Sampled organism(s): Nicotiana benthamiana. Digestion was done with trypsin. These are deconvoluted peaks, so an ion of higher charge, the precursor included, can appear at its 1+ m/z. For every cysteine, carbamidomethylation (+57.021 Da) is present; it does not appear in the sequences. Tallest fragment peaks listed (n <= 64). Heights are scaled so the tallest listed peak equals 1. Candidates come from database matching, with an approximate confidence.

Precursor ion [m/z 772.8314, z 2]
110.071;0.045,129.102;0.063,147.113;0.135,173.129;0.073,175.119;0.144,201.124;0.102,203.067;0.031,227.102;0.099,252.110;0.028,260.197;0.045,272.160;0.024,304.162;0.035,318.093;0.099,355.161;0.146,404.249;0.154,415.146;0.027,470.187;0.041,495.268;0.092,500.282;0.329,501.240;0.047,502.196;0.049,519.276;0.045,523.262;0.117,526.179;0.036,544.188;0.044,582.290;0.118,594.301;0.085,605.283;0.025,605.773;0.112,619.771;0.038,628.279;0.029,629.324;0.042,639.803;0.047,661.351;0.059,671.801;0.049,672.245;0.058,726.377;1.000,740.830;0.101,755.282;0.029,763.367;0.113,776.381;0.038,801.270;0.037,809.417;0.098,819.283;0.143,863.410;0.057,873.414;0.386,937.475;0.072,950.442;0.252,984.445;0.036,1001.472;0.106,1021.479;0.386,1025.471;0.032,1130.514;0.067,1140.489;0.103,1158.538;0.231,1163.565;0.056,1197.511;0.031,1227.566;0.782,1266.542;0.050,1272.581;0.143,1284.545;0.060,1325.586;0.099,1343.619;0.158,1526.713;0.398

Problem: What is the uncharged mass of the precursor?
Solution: 1543.648 Da, calculated as (m/z − 1.00728) × 2.

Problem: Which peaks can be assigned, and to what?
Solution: 726.377 is y6, 1227.566 is y10, 873.414 is y7, 500.282 is y4, 355.161 is PEQ internal, 175.119 is y1, 819.283 is b7, 605.773 is y10-NH3++, 1001.472 is y8, 740.830 is precursor-CH4SO++, 227.102 is PE internal, 318.093 is b3, 809.417 is y7-CH4SO, 937.475 is y8-CH4SO, 1130.514 is y9, 672.245 is b6, 1163.565 is y10-CH4SO, 671.801 is y11++, 502.196 is PEQM(ox) internal, 501.240 is y8++, 639.803 is y11-CH4SO++, 544.188 is b5, 629.324 is y5, 470.187 is DPEQ internal, 801.270 is b7-H2O, 526.179 is b5-H2O, 984.445 is y8-NH3, 304.162 is y2, 203.067 is b2, 755.282 is b7-CH4SO, 415.146 is b4, 605.283 is y10-H2O++

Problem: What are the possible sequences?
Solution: SDDPEQM(ox)PEPVER, 99%

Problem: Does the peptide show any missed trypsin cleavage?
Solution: No missed cleavages.

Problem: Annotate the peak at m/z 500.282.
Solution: The annotation at m/z 500.282 is y4, which stands for the last 4 residues (PVER), charge 1+.

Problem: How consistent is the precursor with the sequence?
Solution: Taking 772.8303 as the calculated m/z, the error equals +1.4 ppm.

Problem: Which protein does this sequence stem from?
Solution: DNA-directed RNA polymerase subunit (LOC104226138, A0A1U7WNT2, Nicotiana sylvestris), residues 196 to 208; the same sequence is also encoded elsewhere (other genes: 2).